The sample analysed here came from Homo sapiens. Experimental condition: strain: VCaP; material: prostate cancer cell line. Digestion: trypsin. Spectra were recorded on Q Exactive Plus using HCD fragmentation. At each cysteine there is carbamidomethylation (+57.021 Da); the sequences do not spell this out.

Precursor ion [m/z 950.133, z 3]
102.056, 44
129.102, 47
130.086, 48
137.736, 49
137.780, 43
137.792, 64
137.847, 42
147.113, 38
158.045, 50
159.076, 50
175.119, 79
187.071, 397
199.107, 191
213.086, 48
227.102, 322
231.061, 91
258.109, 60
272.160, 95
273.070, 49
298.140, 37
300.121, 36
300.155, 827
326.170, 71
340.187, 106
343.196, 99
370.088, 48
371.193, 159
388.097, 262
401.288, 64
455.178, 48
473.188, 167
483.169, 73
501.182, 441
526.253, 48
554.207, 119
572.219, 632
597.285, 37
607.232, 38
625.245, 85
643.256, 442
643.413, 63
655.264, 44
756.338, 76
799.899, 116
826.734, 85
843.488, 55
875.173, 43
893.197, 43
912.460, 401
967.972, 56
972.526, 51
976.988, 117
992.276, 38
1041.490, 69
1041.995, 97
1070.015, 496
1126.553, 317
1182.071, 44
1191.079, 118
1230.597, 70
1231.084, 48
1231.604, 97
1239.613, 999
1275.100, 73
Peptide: GELAPELGEEPQPRDEEEAELELLR
Match confidence: 0.99
PTMs: none; Backbone bonds with an ion: 16 of 24; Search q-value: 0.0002; Protein match: DNA polymerase delta subunit 4 (POLD4, Q9HCU8); Location: 26-50; Residues whose order the peaks leave open: G1-E2, P11-Q12, P13-D15, A19-E20, L21-E22
Identified fragments:
- y1, 175.119
- y3, 401.288
- y5, 643.413
- y7, 843.488
- y8, 972.526
- y10, 1230.597
- y13(2+), 799.899
- y15(2+), 912.460
- y16(2+), 976.988
- y17(2+), 1041.490
- y18(2+), 1070.015
- y19(2+), 1126.553
- y20(2+), 1191.079
- y21(2+), 1239.613
- y22(2+), 1275.100
- b2, 187.071
- b3, 300.155
- b4, 371.193
- b6, 597.285
- y16-H2O(2+), 967.972
- y20-H2O(2+), 1182.071
- y21-NH3(2+), 1231.084
- a2, 159.076
- a3, 272.160
- a4, 343.196
- int PE-CO, 199.107
- int PE, 227.102
- int APE, 298.140
- int PEL, 340.187
- int PELGE, 526.253
- immonium E, 102.056
- y17(2+) iso1, 1041.995
- y10 iso1, 1231.604